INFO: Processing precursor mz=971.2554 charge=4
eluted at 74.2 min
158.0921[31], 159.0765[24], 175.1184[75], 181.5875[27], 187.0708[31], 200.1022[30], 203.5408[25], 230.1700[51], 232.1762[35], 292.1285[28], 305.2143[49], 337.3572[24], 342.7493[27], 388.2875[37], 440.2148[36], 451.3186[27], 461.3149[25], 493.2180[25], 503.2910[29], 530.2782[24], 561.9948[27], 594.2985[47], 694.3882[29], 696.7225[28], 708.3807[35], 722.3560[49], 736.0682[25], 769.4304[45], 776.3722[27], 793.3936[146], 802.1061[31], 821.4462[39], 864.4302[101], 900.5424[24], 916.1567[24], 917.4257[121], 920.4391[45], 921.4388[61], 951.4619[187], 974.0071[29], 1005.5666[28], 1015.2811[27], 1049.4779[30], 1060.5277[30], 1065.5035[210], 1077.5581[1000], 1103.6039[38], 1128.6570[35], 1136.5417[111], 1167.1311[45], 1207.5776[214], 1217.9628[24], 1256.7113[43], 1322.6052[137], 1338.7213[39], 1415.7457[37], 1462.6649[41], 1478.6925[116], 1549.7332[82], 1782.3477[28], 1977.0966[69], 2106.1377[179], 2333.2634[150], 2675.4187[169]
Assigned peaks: 175.1184 -> y1; 594.2985 -> y4; 722.3560 -> y5; 793.3936 -> y6; 864.4302 -> y7; 951.4619 -> y8; 1065.5035 -> y9; 1136.5417 -> y10; 1207.5776 -> y11; 1322.6052 -> y12; 1478.6925 -> y14; 1549.7332 -> y15; 461.3149 -> b1; 1077.5581 -> b7; 1415.7457 -> b10; 708.3807 -> b10++; 1977.0966 -> b12; 2106.1377 -> b13; 2333.2634 -> b15; 1167.1311 -> b15++; 802.1061 -> b16+++; 2675.4187 -> b19; 916.1567 -> b20+++; 158.0921 -> y1-NH3; 776.3722 -> y6-NH3; 1060.5277 -> b7-NH3; 530.2782 -> b7-H2O++; 159.0765 -> int. SA; 187.0708 -> int. DA; 200.1022 -> int. QA; 292.1285 -> int. QY; 900.5424 -> int. PLQK(+304.21)E; 305.2143 -> whole tag
Plausible peptides:
1) (+304.21)-RQSGQTDPLQK(+304.21)EEVQAGVDAANSAAQQYQR	confident
Calculated mass: 3880.9913 Da
Explained intensity: 76%
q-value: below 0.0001
Precursor neutral mass: 3880.992 Da

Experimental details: Sample: Mus musculus. Experimental condition: material: chondrocytes; extract: total protein (unenriched); fraction: 09. Proteolysis: trypsin. Recorded on Orbitrap Fusion Lumos.